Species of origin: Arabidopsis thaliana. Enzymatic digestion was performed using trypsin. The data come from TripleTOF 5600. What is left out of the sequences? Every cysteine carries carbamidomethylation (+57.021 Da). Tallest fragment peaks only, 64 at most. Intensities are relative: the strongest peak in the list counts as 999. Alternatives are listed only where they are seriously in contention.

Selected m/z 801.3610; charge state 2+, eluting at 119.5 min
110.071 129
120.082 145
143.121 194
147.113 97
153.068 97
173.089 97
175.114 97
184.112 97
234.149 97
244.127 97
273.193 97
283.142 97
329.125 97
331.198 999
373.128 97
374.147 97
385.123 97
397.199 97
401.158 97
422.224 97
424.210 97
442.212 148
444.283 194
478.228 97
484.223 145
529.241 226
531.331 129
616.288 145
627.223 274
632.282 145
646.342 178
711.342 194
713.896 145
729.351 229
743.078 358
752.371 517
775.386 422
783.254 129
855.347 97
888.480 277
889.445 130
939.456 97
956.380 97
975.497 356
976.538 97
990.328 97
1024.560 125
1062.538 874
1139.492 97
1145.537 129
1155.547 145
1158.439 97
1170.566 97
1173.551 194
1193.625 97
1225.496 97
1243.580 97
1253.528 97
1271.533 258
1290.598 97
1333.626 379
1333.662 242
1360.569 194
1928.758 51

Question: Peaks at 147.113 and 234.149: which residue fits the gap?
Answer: The step is 87.036; serine (S) has residue mass 87.032 and matches it.

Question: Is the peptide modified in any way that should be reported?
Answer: Yep: phosphorylation on S4.

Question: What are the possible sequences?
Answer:
1) GLAS[+79.9663]MSSLEDSLPSK, 0.99

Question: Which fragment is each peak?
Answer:
mz,ion
147.113,y1
234.149,y2
331.198,y3
444.283,y4
646.342,y6
775.386,y7
888.480,y8
975.497,y9
1062.538,y10
1360.569,y12
627.223,b6
956.380,b9
1158.439,b11
1271.533,b12
1333.626,y13-H3PO4
442.212,b5-H3PO4
529.241,b6-H3PO4
616.288,b7-H3PO4
729.351,b8-H3PO4
1173.551,b12-H3PO4
1253.528,b12-H2O
143.121,a2
752.371,precursor-H3PO4^2

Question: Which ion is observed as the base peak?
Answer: The peak at m/z 331.198 is y3: the last 3 residues (PSK), charge 1+.

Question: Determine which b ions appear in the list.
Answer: b6, b9, b11 and b12.

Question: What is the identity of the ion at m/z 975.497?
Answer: The peak at m/z 975.497 belongs to y9, i.e. the last 9 residues (SLEDSLPSK), charge 1+.

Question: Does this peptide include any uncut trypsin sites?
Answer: None.